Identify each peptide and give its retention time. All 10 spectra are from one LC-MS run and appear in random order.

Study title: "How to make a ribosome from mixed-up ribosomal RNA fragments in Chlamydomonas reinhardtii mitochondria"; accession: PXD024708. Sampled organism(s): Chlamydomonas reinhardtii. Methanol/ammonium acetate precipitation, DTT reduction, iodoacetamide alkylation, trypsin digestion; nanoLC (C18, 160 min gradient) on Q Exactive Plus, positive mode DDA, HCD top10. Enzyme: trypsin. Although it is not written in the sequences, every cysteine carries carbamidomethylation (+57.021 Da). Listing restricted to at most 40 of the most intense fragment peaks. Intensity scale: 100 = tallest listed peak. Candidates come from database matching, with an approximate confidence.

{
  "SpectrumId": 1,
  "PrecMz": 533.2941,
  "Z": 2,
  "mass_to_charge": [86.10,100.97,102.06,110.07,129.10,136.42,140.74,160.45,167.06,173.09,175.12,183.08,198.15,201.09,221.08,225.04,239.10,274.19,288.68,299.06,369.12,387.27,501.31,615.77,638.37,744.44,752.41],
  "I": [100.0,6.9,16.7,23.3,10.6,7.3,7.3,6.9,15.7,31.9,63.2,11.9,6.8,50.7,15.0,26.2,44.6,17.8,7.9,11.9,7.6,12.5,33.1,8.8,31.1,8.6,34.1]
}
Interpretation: EALNHNIVR (0.99)
Annotation:
175.12  y1
274.19  y2
387.27  y3
501.31  y4
638.37  y5
752.41  y6
201.09  b2
183.08  b2-H2O
102.06  a1
173.09  a2
86.10  imm(L/I)
110.07  imm(H)
Elution time: 35.9 minutes

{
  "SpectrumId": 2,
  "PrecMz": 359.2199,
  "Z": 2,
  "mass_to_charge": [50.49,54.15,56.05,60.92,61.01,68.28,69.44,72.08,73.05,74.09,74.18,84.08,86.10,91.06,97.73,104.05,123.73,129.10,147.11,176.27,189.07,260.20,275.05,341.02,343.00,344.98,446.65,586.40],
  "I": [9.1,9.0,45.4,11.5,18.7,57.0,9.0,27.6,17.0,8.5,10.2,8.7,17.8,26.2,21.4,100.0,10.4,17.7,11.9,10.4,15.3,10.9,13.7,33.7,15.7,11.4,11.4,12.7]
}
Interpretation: MGVLGIK (0.95)
Annotation:
147.11  y1
260.20  y2
586.40  y6
189.07  b2
129.10  y1-H2O
72.08  imm(V)
84.08  imm(K-NH3)
86.10  imm(L/I)
104.05  imm(M)
Elution time: 68.8 minutes

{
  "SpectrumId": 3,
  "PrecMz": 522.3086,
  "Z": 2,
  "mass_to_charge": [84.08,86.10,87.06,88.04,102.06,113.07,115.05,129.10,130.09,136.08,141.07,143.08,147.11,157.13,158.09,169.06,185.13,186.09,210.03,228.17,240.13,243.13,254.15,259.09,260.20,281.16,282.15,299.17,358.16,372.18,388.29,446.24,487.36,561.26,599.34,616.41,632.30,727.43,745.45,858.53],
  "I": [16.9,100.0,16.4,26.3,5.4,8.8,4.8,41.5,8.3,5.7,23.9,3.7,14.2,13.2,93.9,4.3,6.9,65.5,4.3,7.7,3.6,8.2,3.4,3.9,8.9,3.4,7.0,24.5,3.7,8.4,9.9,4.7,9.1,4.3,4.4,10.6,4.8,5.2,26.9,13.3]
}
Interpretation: NALEEVKLK (0.99)
Annotation:
147.11  y1
260.20  y2
388.29  y3
487.36  y4
616.41  y5
745.45  y6
858.53  y7
186.09  b2
299.17  b3
129.10  y1-H2O
130.09  y1-NH3
727.43  y6-H2O
169.06  b2-NH3
281.16  b3-H2O
282.15  b3-NH3
87.06  a1
158.09  a2
157.13  internal AL-CO
185.13  internal AL
228.17  internal VK
243.13  internal LE
259.09  internal EE
358.16  internal EEV
372.18  internal LEE
84.08  imm(K-NH3)
86.10  imm(L/I)
102.06  imm(E)
Elution time: 56.5 minutes

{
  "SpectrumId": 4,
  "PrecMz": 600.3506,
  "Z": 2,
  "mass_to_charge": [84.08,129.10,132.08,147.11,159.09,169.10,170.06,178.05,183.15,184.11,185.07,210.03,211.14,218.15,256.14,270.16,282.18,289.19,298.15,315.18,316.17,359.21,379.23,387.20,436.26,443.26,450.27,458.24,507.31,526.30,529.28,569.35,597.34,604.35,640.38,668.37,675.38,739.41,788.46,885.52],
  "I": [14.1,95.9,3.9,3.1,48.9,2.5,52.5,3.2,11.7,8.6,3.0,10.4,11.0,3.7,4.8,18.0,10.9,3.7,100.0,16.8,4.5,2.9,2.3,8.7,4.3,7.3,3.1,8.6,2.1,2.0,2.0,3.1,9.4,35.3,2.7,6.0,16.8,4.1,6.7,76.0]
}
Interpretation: WKPLAPAFAAK (0.99)
Annotation:
147.11  y1
218.15  y2
289.19  y3
436.26  y4
604.35  y6
675.38  y7
788.46  y8
885.52  y9
443.26  y9 2+
507.31  y10 2+
315.18  b2
129.10  y1-H2O
298.15  b2-NH3
169.10  internal AP
183.15  internal PL-CO
211.14  internal PL
282.18  internal PLA
316.17  internal PAF
379.23  internal PLAP
387.20  internal APAF
450.27  internal PLAPA
458.24  internal PAFAA
597.34  internal PLAPAF
84.08  imm(K-NH3)
159.09  imm(W)
Elution time: 79.9 minutes

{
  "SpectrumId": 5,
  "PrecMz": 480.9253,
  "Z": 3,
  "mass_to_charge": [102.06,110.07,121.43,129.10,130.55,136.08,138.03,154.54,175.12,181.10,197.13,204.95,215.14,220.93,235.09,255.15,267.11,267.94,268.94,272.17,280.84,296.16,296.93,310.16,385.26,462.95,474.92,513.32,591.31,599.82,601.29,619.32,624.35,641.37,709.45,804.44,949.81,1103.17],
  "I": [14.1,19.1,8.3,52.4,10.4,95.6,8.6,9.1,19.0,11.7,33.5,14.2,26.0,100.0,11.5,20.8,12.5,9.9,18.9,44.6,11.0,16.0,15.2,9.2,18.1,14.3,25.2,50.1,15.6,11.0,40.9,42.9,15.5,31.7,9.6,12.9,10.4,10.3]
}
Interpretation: ELKEHYQQLPR (0.99)
Annotation:
175.12  y1
272.17  y2
385.26  y3
513.32  y4
641.37  y5
804.44  y6
599.82  y9 2+
255.15  y2-NH3
624.35  y5-NH3
591.31  y9-NH3 2+
619.32  b5-H2O
310.16  b5-H2O 2+
102.06  a1
215.14  a2
474.92  p-H2O 3+
267.11  internal EH
110.07  imm(H)
136.08  imm(Y)
Elution time: 54.0 minutes

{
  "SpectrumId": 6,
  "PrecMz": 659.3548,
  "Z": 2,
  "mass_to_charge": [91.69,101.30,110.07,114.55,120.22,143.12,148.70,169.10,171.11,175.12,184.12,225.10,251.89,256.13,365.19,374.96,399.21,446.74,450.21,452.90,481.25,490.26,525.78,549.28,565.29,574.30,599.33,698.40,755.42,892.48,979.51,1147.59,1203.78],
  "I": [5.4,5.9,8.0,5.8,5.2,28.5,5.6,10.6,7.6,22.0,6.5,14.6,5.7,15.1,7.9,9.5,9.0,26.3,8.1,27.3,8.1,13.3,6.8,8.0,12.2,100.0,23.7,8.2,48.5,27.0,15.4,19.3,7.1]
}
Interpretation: GLPASHGVSLSHR (0.99)
Annotation:
175.12  y1
399.21  y3
599.33  y5
698.40  y6
755.42  y7
892.48  y8
446.74  y8 2+
979.51  y9
490.26  y9 2+
525.78  y10 2+
1147.59  y11
574.30  y11 2+
171.11  b2
481.25  y9-H2O 2+
565.29  y11-H2O 2+
143.12  a2
169.10  internal PA
225.10  internal SH
256.13  internal PAS
450.21  internal PASHG
549.28  internal PASHGV
110.07  imm(H)
Elution time: 46.5 minutes

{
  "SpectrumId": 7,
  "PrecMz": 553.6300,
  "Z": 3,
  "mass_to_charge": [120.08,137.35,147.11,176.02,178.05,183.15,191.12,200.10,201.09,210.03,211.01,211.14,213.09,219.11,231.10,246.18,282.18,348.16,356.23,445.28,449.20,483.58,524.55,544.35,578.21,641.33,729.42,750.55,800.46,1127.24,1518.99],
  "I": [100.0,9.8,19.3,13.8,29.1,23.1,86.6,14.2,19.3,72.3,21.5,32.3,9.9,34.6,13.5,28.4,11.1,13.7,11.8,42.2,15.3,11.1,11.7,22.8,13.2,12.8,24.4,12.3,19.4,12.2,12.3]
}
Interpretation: AFETPLAEANAVAQVK (0.99)
Annotation:
147.11  y1
246.18  y2
445.28  y4
544.35  y5
729.42  y7
800.46  y8
219.11  b2
348.16  b3
449.20  b4
356.23  y3-H2O
641.33  b6-H2O
191.12  a2
183.15  internal PL-CO
200.10  internal AQ
201.09  internal AE
211.14  internal PL
213.09  internal ET-H2O
231.10  internal ET
120.08  imm(F)
Elution time: 110.7 minutes

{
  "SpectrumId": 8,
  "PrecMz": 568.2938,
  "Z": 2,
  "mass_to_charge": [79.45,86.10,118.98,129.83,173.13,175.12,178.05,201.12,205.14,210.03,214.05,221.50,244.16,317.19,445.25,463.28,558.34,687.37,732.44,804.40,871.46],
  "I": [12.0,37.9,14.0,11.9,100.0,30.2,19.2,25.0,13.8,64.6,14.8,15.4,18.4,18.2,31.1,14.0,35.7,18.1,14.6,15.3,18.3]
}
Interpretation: SLTM[Oxidation]ELQAAR (0.99)
Annotation:
175.12  y1
317.19  y3
445.25  y4
558.34  y5
687.37  y6
201.12  b2
871.46  y8-CH4SO
173.13  a2
86.10  imm(L/I)
Elution time: 68.4 minutes

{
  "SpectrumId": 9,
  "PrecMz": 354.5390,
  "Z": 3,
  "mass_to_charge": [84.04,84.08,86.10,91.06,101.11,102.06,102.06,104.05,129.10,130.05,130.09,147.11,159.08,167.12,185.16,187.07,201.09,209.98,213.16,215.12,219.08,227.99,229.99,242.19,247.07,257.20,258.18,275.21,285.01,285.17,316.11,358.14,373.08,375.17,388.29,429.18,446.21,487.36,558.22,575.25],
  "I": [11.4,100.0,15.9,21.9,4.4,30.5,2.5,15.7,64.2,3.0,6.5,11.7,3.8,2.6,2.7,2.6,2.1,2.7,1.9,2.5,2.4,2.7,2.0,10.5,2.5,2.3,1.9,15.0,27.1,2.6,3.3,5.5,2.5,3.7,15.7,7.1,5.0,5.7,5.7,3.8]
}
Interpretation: KMDAEVLKK (0.99)
Annotation:
147.11  y1
275.21  y2
388.29  y3
487.36  y4
375.17  b3
446.21  b4
575.25  b5
129.10  y1-H2O
130.09  y1-NH3
257.20  y2-H2O
258.18  y2-NH3
358.14  b3-NH3
429.18  b4-NH3
558.22  b5-NH3
101.11  a1
316.11  internal DAE
84.04  imm(E-H2O)
84.08  imm(K-NH3)
86.10  imm(L/I)
102.06  imm(E)
104.05  imm(M)
Elution time: 29.1 minutes

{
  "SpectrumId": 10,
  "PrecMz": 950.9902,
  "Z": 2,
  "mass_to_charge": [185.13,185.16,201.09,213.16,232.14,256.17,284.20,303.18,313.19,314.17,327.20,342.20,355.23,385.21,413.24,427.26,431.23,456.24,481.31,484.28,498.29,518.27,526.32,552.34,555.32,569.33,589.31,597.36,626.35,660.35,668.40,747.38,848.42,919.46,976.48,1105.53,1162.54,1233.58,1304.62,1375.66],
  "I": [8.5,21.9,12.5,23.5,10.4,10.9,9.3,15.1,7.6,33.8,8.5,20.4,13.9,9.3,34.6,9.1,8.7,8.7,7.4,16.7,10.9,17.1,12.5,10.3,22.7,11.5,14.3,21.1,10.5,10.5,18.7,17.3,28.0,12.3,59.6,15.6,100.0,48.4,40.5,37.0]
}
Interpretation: VLEALAAAGEGATSAASGAAGR (0.99)
Annotation:
232.14  y2
303.18  y3
431.23  y5
518.27  y6
589.31  y7
660.35  y8
747.38  y9
848.42  y10
919.46  y11
976.48  y12
1105.53  y13
1162.54  y14
1233.58  y15
1304.62  y16
1375.66  y17
213.16  b2
342.20  b3
413.24  b4
526.32  b5
597.36  b6
668.40  b7
185.16  a2
185.13  internal AL
201.09  internal EA
256.17  internal ALA
314.17  internal LEA
327.20  internal ALAA
385.21  internal EALA
427.26  internal LEAL
Elution time: 104.8 minutes